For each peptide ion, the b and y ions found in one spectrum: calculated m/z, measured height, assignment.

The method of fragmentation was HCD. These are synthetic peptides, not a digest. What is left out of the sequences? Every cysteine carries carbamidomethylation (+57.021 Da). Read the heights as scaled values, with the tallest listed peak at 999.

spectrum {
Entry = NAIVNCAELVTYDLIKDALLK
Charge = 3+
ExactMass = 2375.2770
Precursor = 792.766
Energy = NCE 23
M/Z|I(rel)|Annotation
147.113|70|y1
186.087|230|b2
260.197|60|y2
299.171|430|b3
373.281|20|y3
398.240|70|b4
512.283|20|b5
559.345|20|y5
646.877|20|y11++
672.313|20|b6
687.440|20|y6
752.953|30|y13++
817.474|50|y14++
852.993|110|y15++
933.008|130|y16++
990.030|609|y17++
1039.564|999|y18++
1096.106|300|y19++
1191.698|20|y10
1292.746|50|y11
1391.814|20|y12
}

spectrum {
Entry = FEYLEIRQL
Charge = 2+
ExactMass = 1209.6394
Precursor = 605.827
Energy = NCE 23
M/Z|I(rel)|Annotation
132.102|10|y1
260.160|50|y2
277.118|959|b2
416.262|250|y3
440.182|420|b3
467.771|210|y7++
476.250|20|b7++
529.346|370|y4
532.293|30|y8++
540.280|110|b8++
553.266|110|b4
658.388|679|y5
682.308|120|b5
771.472|500|y6
795.392|40|b6
934.536|999|y7
951.493|100|b7
1063.578|80|y8
1079.552|20|b8
}

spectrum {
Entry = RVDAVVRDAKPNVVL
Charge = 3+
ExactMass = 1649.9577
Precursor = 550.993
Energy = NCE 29
M/Z|I(rel)|Annotation
132.102|83|y1
231.170|333|y2
371.204|250|b3
398.743|167|b7++
456.257|250|b8++
491.775|416|b9++
541.309|83|b5
555.823|999|b10++
605.369|333|y11++
640.888|83|y12++
661.370|416|b12++
710.905|583|b13++
}

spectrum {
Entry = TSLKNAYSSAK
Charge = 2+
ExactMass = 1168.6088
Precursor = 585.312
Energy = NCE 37
M/Z|I(rel)|Annotation
147.113|420|y1
189.087|420|b2
218.150|270|y2
302.171|20|b3
305.182|260|y3
392.214|390|y4
430.266|20|b4
433.224|10|b8++
434.730|270|y8++
491.272|110|y9++
534.788|140|y10++
544.309|70|b5
555.277|300|y5
615.346|110|b6
626.314|340|y6
740.357|999|y7
778.409|30|b7
865.441|20|b8
868.452|500|y8
952.473|20|b9
981.536|130|y9
1068.568|20|y10
}

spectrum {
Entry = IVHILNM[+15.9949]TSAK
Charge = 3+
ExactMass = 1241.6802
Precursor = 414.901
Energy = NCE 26
M/Z|I(rel)|Annotation
147.113|270|y1
203.618|30|y4++
213.160|160|b2
218.150|200|y2
232.155|10|b4++
277.136|70|y5++
288.697|20|b5++
305.182|779|y3
334.158|50|y6++
345.719|160|b6++
350.219|999|b3
390.700|30|y7++
406.230|799|y4
419.236|110|b7++
447.242|30|y8++
463.303|559|b4
469.760|10|b8++
515.771|320|y9++
548.795|10|b10++
553.265|290|y5
565.305|430|y10++
576.387|270|b5
667.308|270|y6
690.430|340|b6
780.392|130|y7
837.465|30|b7
893.476|150|y8
}

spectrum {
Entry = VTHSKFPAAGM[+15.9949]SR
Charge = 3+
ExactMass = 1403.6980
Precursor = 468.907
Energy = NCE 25
M/Z|I(rel)|Annotation
201.123|222|b2
269.126|56|y5++
338.182|139|b3
350.692|139|b6++
353.171|971|y7++
399.219|194|b7++
409.186|28|y3
425.214|56|b4
426.705|166|y8++
434.737|388|b8++
466.208|416|y4
470.256|194|b9++
490.753|28|y9++
534.269|388|y10++
537.245|777|y5
553.309|139|b5
602.798|999|y11++
608.282|388|y6
653.322|222|y12++
700.378|250|b6
705.335|444|y7
852.403|83|y8
980.498|28|y9
}

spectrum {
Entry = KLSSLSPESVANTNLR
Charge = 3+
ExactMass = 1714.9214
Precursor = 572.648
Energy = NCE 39
M/Z|I(rel)|Annotation
175.119|384|y1
242.186|64|b2
288.203|103|y2
329.218|77|b3
402.246|115|y3
416.250|51|b4
503.294|282|y4
529.334|128|b5
616.366|410|b6
617.337|666|y5
688.374|999|y6
694.362|26|y13++
771.412|51|b15++
787.442|154|y7
842.462|141|b8
874.474|307|y8
929.494|128|b9
1003.517|51|y9
1100.569|26|y10
}

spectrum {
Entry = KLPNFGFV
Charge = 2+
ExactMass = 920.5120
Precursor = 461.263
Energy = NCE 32
M/Z|I(rel)|Annotation
118.086|999|y1
242.186|176|b2
265.155|428|y2
300.679|66|b5++
329.190|55|b6++
453.282|494|b4
657.372|516|b6
680.340|165|y6
804.440|329|b7
}

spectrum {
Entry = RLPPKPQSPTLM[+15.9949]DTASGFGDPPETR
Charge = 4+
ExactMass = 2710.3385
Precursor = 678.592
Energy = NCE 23
M/Z|I(rel)|Annotation
270.192|67|b2
300.161|266|y5++
526.948|200|b14+++
531.746|67|y10++
550.628|133|b15+++
579.638|133|b16+++
599.315|999|y5
608.364|67|b11++
681.882|133|b12++
714.342|133|y6
739.395|133|b13++
771.363|333|y7
789.919|133|b14++
825.438|266|b15++
868.954|133|b16++
897.464|400|b17++
918.432|133|y8
975.453|133|y9
1057.023|133|b20++
1062.485|133|y10
}

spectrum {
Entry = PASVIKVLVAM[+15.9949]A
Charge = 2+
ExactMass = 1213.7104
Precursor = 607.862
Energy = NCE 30
M/Z|I(rel)|Annotation
169.097|939|b2
237.090|999|y2
256.129|500|b3
308.127|679|y3
407.196|170|y4
468.282|470|b5
489.821|180|b10++
520.280|90|y5
563.339|90|b11++
596.377|180|b6
619.348|90|y6
695.445|290|b7
747.443|230|y7
808.529|430|b8
860.527|400|y8
907.598|400|b9
959.596|120|y9
978.635|450|b10
1046.628|529|y10
1117.665|290|y11
}